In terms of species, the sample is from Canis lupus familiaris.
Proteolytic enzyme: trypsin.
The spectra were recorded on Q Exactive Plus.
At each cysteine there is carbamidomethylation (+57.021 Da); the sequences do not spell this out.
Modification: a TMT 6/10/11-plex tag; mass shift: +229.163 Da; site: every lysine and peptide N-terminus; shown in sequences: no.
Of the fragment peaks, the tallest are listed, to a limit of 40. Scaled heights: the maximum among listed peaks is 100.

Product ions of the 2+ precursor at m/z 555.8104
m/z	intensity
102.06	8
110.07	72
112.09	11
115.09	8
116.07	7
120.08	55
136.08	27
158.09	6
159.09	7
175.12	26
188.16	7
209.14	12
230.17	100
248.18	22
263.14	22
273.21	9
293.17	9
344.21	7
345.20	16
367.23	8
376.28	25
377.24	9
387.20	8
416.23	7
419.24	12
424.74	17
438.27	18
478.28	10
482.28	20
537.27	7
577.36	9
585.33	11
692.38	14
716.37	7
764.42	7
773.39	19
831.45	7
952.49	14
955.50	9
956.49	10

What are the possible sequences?
FTVDRPF
Confidence in the match: probable

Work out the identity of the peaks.
- 230.17: intact tag
- 120.08: immonium F
- 263.14: y2
- 424.74: b5²⁺
- 692.38: b4
- 419.24: y3
- 112.09: immonium R-NH3
- 478.28: b2
- 577.36: b3
- 377.24: b1
- 416.23: b5-NH3²⁺
- 716.37: y6-H2O
- 831.45: b5-NH3

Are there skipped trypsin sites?
No, none.